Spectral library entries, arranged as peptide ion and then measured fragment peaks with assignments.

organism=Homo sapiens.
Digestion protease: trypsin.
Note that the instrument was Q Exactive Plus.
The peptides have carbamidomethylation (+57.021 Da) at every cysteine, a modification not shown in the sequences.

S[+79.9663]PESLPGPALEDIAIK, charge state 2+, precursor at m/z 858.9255
130.087 -> 1.26 <y1-17>
136.061 -> 3.52
147.113 -> 1.35 <y1>
152.056 -> 10.22
167.081 -> 4.24 <b2-98>
175.118 -> 3.44
250.118 -> 1.68
260.196 -> 1.64 <y2>
265.059 -> 7.65 <b2>
278.112 -> 2.00
296.124 -> 29.37 <b3-98>
323.171 -> 4.76 <int(PGPA)>
365.145 -> 25.51
383.156 -> 10.81 <b4-98>
394.100 -> 12.67 <b3>
436.255 -> 4.03 <int(PGPAL)>
444.318 -> 4.17 <y4>
445.110 -> 5.35
450.233 -> 6.11
463.121 -> 10.19 <b4-18>
468.244 -> 4.71
478.229 -> 19.96
481.131 -> 5.76 <b4>
496.239 -> 9.32 <b5-98>
562.321 -> 8.46 <y11(2+)>
565.301 -> 8.16 <int(PGPALE)>
680.323 -> 15.47
761.408 -> 100.00
793.412 -> 6.88
969.553 -> 5.97 <y9>
977.526 -> 13.84
1026.584 -> 7.31 <y10>
1123.634 -> 83.06 <y11>
Match probability: 99%

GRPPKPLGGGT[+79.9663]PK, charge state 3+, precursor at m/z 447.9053
129.102 -> 13.18 <y1-18>
136.063 -> 8.41
139.086 -> 2.04
147.113 -> 5.12 <y1>
149.024 -> 98.88
167.047 -> 29.44
169.052 -> 5.14
175.119 -> 5.76
183.149 -> 11.36
190.624 -> 4.63
197.104 -> 13.71 <b2-17>
214.130 -> 9.14 <b2>
223.063 -> 5.79
225.043 -> 6.00
226.154 -> 8.05 <y2-18>
244.165 -> 22.77 <y2>
311.182 -> 6.66 <b3>
317.195 -> 4.42 <b6(2+)>
323.208 -> 12.35 <int(PPK)>
343.016 -> 8.39
344.995 -> 5.47
359.028 -> 26.66
359.738 -> 4.59
361.026 -> 100.00
373.736 -> 4.24 <b7(2+)>
398.245 -> 19.06
404.715 -> 3.97
415.244 -> 4.71 <parent-98(3+)>
425.262 -> 6.64
431.236 -> 4.37
465.244 -> 5.11
498.268 -> 10.41 <y6-98>
500.786 -> 8.33 <b11-98(2+)>
536.330 -> 20.29 <b5>
596.243 -> 10.68 <y6>
Match probability: 99%

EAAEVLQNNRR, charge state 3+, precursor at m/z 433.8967
120.081 -> 15.61
129.102 -> 60.69
133.061 -> 15.23
136.062 -> 21.44
147.112 -> 13.38
155.082 -> 19.75
158.093 -> 3.06 <y1-17>
173.092 -> 13.37 <a2>
175.119 -> 22.27 <y1>
183.105 -> 22.88
185.165 -> 12.74
200.139 -> 43.16
201.087 -> 36.28 <b2>
226.142 -> 12.02
229.116 -> 3.63
244.165 -> 31.35
263.068 -> 3.41
272.171 -> 5.40
276.653 -> 6.44
288.202 -> 4.00
289.308 -> 3.40
297.193 -> 3.99
300.155 -> 4.30 <int(AEV)>
310.583 -> 3.19
313.187 -> 8.69
326.669 -> 3.70
327.219 -> 6.82
332.209 -> 5.11
335.673 -> 8.25 <y5-17(2+)>
344.184 -> 19.43 <y5(2+)>
344.977 -> 4.17
355.523 -> 5.26
364.654 -> 4.42
368.885 -> 6.59
375.729 -> 16.00
379.199 -> 5.36
381.197 -> 4.15
384.242 -> 35.42
394.875 -> 4.46
400.727 -> 64.21 <y6(2+)>
401.550 -> 4.09
405.671 -> 4.38
406.167 -> 4.44
407.548 -> 3.75
412.254 -> 20.26
416.037 -> 4.98
424.717 -> 6.40
440.260 -> 8.44
441.750 -> 5.62 <y7-17(2+)>
450.262 -> 100.00 <y7(2+)>
505.779 -> 39.84 <y8-18(2+)>
514.783 -> 49.19 <y8(2+)>
524.315 -> 6.03
532.294 -> 7.76
540.351 -> 23.30
542.275 -> 14.26 <y4-17>
550.302 -> 51.90 <y9(2+)>
553.344 -> 8.00
585.818 -> 4.81 <y10(2+)>
638.324 -> 18.93
653.319 -> 6.92
670.339 -> 17.69 <y5-17>
Match probability: 99%